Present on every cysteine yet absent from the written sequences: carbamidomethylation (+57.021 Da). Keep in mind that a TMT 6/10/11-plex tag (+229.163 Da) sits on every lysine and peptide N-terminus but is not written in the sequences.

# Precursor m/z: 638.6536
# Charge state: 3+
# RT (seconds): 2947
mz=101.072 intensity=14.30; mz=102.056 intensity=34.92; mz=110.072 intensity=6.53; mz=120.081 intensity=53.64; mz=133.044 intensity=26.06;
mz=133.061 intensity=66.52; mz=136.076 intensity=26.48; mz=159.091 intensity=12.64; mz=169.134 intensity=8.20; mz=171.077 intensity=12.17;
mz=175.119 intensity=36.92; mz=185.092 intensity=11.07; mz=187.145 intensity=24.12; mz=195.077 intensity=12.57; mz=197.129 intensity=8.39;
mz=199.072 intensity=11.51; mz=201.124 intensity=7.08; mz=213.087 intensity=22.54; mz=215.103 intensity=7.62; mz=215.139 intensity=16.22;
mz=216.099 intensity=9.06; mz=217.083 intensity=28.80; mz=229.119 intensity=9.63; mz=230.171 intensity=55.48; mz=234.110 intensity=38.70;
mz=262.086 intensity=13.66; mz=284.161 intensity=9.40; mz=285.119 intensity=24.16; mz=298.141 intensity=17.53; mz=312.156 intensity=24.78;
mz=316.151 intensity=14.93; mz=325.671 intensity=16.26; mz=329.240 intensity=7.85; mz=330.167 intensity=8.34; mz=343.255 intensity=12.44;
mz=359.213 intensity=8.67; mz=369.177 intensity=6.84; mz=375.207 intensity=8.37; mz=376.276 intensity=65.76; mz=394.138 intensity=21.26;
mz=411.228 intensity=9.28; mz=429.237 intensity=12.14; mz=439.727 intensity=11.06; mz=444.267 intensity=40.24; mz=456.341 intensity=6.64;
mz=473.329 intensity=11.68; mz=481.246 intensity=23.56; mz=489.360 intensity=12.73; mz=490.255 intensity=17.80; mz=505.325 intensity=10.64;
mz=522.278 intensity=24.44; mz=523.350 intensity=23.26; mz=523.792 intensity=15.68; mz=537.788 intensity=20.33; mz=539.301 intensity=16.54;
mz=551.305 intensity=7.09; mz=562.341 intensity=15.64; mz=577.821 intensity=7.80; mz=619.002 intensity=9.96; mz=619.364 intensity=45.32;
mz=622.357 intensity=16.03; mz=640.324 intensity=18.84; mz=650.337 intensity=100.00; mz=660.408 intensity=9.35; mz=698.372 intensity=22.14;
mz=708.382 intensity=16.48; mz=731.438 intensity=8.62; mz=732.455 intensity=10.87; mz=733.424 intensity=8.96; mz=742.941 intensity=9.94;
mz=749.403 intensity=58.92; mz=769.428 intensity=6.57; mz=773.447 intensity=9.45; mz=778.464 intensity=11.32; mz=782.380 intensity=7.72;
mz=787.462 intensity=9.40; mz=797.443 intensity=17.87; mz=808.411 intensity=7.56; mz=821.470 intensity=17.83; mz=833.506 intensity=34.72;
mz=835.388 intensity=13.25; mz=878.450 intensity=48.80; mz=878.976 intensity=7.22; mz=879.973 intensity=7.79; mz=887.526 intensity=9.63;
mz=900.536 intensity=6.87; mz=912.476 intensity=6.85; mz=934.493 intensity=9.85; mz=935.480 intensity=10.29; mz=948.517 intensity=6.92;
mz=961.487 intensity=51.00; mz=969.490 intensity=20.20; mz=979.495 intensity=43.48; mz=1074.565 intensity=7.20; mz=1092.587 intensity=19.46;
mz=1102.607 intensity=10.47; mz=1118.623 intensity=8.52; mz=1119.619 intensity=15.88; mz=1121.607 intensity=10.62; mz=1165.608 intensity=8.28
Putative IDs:
- EYQVETIVDTLCTN - 99%
Modifications: only the fixed ones | Molecular formula: C79[13C]4H133N18[15N]O30S | Calculated monoisotopic mass: 1912.9291 Da | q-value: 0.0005 | From protein: Cullin-associated NEDD8-dissociated protein 1 (Cand1, P97536) | Position in protein: 81-94 | Observed mass: 1912.939 Da | Cleavage: one end was not made by the enzyme | Order not shown by the fragments: V8-L11
Peak assignments: 133.061 = y1, 234.110 = y2, 394.138 = y3, 359.213 = b1, 522.278 = b2, 650.337 = b3, 749.403 = b4, 878.450 = b5, 979.495 = b6, 1092.587 = b7, 216.099 = y2-H2O, 217.083 = y2-NH3, 961.487 = b6-H2O, 1074.565 = b7-H2O, 298.141 = internal VDT-H2O, 312.156 = internal VET-H2O, 316.151 = internal VDT, 330.167 = internal VET, 429.237 = internal TIVD, 101.072 = Q immonium, 102.056 = E immonium, 133.044 = C(cam) immonium, 136.076 = Y immonium, 230.171 = tag ion

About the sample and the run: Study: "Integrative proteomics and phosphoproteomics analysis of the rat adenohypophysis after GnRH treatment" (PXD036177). Source organism: Rattus norvegicus. Conditions of this sample: material: adenohypophysis; multiplexed conditions: negative control and GnRH (gonadorelin) treated. The proteins had been digested by trypsin. Mass spectrometer: Q Exactive HF. Fragmentation method: HCD.